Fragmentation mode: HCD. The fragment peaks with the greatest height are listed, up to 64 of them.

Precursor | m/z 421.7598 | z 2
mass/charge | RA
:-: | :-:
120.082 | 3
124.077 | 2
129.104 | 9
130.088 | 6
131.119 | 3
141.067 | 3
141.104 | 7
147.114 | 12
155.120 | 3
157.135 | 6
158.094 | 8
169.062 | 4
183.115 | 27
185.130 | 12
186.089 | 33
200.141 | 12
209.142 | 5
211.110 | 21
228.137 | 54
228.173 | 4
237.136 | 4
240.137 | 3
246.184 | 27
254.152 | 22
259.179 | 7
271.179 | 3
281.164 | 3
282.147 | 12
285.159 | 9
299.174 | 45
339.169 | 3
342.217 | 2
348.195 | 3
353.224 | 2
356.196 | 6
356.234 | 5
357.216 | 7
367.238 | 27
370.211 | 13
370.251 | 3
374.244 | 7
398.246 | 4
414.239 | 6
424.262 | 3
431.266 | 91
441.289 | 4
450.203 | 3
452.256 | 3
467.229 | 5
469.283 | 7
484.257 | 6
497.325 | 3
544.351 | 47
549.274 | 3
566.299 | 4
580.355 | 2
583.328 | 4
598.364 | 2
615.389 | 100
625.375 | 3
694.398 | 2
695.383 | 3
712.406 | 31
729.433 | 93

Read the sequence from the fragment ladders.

The precursor appears at m/z 421.7598 with charge 2+; its neutral mass is 841.505 Da.

From a start of water plus a proton (19.018), the y ions read from the C-terminal end:
y1 147.114: +128.096 = K
y2 246.184: +99.070 = V
y3 374.244: +128.060 = Q
y4 431.266: +57.022 = G
y5 544.351: +113.085 = L/I
y6 615.389: +71.038 = A
y7 729.433: +114.044 = N
Taking the last y ion from MH+ leaves 113.08 = L/I

b ladder from the N-terminus, baseline proton = 1.007:
b2 228.137: +227.130 = perhaps A + R, or L/I + N, or Q + V (order unknown)
b3 299.174: +71.037 = A
b5 469.283: +170.109 = perhaps A + V, or G + L/I (order unknown)
From the final b ion to the whole peptide (MH+ minus water): 355.22 = a gap, not read here

We match the spectrum to INALGQVK, calculated mass 841.502 Da. The mass differences alone cannot distinguish L from I.

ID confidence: confident
Ions assigned:
129.104,y1-H2O
130.088,y1-NH3
147.114,y1
157.135,internal AL-CO
158.094,internal NA-CO
185.130,internal AL
186.089,internal NA
200.141,a2
211.110,b2-NH3
228.137,b2
228.173,y2-H2O
246.184,y2
271.179,a3
281.164,b3-H2O
282.147,b3-NH3
285.159,internal GQV
299.174,b3
356.196,internal NALG
356.234,y3-H2O
357.216,y3-NH3
370.211,internal ALGQ
374.244,y3
398.246,internal LGQV
414.239,y4-NH3
431.266,y4
441.289,a5
452.256,b5-NH3
469.283,b5
544.351,y5
598.364,y6-NH3
615.389,y6
712.406,y7-NH3
729.433,y7